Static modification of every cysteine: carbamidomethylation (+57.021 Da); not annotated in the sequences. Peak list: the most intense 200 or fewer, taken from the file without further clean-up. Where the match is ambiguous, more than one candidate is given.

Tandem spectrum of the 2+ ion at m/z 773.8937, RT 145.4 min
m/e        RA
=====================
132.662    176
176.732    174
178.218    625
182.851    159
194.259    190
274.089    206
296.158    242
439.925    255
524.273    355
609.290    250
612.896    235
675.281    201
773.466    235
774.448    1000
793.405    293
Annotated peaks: y5 at 609.290, y7 at 793.405, b3 at 296.158, b5 at 524.273
Possible peptides:
1. (-17.03)-QAIIDMVLATEMTK, probability 0.90
Modified residues: cyclisation to pyroglutamate on the N-terminus
Formula: C67H115N15O22S2
Calculated monoisotopic mass: 1545.7783 Da
Precursor error: -3.5 ppm
Explained intensity: 25%
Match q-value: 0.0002
Protein: High affinity cAMP-specific and IBMX-insensitive 3',5'-cyclic phosphodiesterase 8B (PDE8B, O95263)
Position in protein: 718-731
Species: Homo sapiens
Observed mass: 1545.773 Da
Order not fixed by the main ion series: Q1-I3, I4-D5, M6-V7, L8-A9, T10-K14

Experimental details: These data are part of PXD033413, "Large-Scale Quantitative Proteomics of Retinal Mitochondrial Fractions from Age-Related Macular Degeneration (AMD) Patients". Sample: Homo sapiens. Sample conditions: material: retinal pigment epithelium, organelle-enriched fraction; clinical group: early AMD (Minnesota Grading System stage 2). Proteins were cut into peptides with trypsin. The experiment used Orbitrap Fusion Lumos as its mass spectrometer.